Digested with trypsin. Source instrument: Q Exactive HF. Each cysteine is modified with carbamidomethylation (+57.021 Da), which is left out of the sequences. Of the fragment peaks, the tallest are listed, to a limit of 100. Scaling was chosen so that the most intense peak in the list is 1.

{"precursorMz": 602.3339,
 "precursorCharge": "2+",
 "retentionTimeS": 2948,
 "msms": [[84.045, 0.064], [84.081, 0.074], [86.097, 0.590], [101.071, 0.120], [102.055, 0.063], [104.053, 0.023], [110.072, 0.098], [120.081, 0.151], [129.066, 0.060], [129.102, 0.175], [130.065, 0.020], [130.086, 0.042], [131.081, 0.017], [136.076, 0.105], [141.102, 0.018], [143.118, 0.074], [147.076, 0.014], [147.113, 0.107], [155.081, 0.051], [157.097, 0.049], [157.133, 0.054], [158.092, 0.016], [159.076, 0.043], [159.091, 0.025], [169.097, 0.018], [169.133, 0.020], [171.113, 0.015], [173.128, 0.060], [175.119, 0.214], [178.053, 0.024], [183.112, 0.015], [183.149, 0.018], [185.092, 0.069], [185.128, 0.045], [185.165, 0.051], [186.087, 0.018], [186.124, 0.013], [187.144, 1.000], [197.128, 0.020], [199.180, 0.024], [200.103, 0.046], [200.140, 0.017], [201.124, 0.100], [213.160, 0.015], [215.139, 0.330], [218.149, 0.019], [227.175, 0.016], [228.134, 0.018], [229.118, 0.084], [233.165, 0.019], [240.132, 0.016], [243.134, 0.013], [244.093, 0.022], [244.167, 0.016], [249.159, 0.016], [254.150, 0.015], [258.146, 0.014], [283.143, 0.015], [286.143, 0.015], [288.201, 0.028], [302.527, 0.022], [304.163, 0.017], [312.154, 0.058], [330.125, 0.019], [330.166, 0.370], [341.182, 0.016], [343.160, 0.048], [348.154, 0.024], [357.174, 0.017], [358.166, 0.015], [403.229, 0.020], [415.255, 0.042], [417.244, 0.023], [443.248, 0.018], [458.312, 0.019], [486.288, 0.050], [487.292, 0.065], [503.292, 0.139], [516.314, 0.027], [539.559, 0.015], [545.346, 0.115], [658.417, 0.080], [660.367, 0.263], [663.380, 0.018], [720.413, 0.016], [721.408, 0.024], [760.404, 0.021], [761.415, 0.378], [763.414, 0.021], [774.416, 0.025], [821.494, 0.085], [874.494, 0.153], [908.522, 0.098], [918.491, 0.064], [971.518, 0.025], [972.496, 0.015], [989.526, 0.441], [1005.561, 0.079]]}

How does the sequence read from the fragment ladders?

The precursor m/z of 602.3339 at charge 2+ translates to a neutral mass of 1202.653 Da.

From a start of water plus a proton (19.018), the y ions read from the C-terminal end:
y1 175.119: +156.101 = R
y2 304.163: +129.044 = E
y3 417.244: +113.081 = L/I
y4 516.314: +99.070 = V
y6 660.367: +144.053 = a gap, perhaps G + S
y7 761.415: +101.048 = T
y8 874.494: +113.079 = L/I
y9 989.526: +115.032 = D
Difference between MH+ and the last y ion: 214.13 = a gap, perhaps L/I + T

For the b series, read from the N-terminus and start from a proton (1.007):
b2 215.139: +214.132 = a gap, perhaps L/I + T
b3 330.166: +115.027 = D
b4 443.248: +113.082 = L/I

Combined: [214.132]DLT[144.053]VLER. These steps give only the mass of each gap. L stands for leucine or isoleucine, which have the same mass.

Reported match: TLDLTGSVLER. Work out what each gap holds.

Gap 214.132 -> TL (214.132)
Gap 144.053 -> GS (144.053)
Its calculated mass is 1202.651 Da, and the precursor gives 1202.653.

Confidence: confident
Fragment matches: immonium E-H2O 84.045 | immonium L/I 86.097 | immonium E 102.055 | TG-CO internal 131.081 | y1-NH3 158.092 | TG internal 159.076 | y1 175.119 | VL-CO internal 185.165 | a2 187.144 | b2-H2O 197.128 | LD-CO internal 201.124 | VL internal 213.160 | b2 215.139 | LD internal 229.118 | LE internal 243.134 | y2 304.163 | b3-H2O 312.154 | b3 330.166 | a4 415.255 | y3 417.244 | b4 443.248 | y4 516.314 | y6 660.367 | y7 761.415 | y8 874.494 | y9-H2O 971.518 | y9-NH3 972.496 | y9 989.526